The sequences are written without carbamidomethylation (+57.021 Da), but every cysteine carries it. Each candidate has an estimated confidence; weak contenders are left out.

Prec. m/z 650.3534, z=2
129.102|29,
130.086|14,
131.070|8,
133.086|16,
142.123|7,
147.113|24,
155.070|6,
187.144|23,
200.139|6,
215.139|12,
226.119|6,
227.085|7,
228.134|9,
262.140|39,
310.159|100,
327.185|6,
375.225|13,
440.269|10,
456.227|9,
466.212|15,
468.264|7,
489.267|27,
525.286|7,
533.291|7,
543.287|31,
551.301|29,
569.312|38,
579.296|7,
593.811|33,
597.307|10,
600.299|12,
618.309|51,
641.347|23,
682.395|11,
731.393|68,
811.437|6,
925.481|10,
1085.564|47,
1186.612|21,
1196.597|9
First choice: LTK[+226.0776]IENLDK (90%)
Error: +1.4 ppm | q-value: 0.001 | Protein match: Dynein axonemal assembly factor 1 homolog (sds22, Q9U3W5) | Protein positions: 117-125 | Stretches of unproven order: none
Fragment assignments: y1-H2O at 129.102, y1-NH3 at 130.086, y1 at 147.113, a2 at 187.144, int(NL-CO) at 200.139, b2 at 215.139, int(NL) at 228.134, y2 at 262.140, y3 at 375.225, int(K[+226.0776]I-CO) at 440.269, int(TK[+226.0776]) at 456.227, int(K[+226.0776]I) at 468.264, y4 at 489.267, y7++ at 543.287, b3-H2O at 551.301, b3 at 569.312, int(K[+226.0776]IE-H2O) at 579.296, y8++ at 593.811, int(K[+226.0776]IE) at 597.307, y5-H2O at 600.299, y5 at 618.309, precursor-H2O++ at 641.347, b4 at 682.395, y6 at 731.393, b5 at 811.437, b6 at 925.481, y7 at 1085.564, y8 at 1186.612

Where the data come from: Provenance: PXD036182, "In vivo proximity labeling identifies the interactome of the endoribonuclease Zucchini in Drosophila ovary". Organism(s): Drosophila melanogaster. The sample: material: ovary; genotype: transgenic Zucchini-TurboID; treatment: bait: Zucchini-TurboID; extract: streptavidin-enriched biotinylated peptides. Proteolysis: trypsin. Instrument: Orbitrap Eclipse, HCD.